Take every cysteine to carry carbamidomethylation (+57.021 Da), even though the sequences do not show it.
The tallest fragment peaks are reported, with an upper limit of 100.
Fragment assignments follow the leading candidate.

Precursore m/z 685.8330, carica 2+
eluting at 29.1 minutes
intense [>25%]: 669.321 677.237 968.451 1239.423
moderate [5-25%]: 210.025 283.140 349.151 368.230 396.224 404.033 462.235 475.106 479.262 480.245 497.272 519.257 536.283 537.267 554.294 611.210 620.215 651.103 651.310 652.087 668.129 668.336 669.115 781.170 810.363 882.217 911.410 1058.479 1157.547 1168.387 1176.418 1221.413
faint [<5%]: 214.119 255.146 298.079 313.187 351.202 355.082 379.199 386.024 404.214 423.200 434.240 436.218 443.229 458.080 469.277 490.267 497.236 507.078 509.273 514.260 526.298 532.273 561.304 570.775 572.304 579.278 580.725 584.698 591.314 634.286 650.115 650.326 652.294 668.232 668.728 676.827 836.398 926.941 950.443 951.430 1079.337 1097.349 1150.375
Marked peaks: 810.363 [y7], 911.410 [y8], 1058.479 [y9], 1157.547 [y10], 579.278 [y10^2], 214.119 [b2], 313.187 [b3], 561.304 [b5], 443.229 [b4-NH3], 676.827 [prec-H2O^2]
Best hit: NVVFTGNFDTEK (90%)
Formula: C61H91N15O21
Share of listed intensity explained: 8%
Bond coverage: 4 of 11
Protein's organism: Staphylococcus aureus
Order not fixed by the main ion series: N1-V2, G6-K12

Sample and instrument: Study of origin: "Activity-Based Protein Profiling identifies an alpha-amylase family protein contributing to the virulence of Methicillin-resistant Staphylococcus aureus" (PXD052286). The sample derives from Staphylococcus aureus. Sample details: strain: USA300 JE2; material: cells; medium: tryptic soy agar with 100 mM MgCl2; time: 24 h growth; extract: streptavidin enrichment of probe-labelled proteins. The protein sample was treated with trypsin for digestion. How were the spectra acquired? On LTQ Orbitrap, using CID.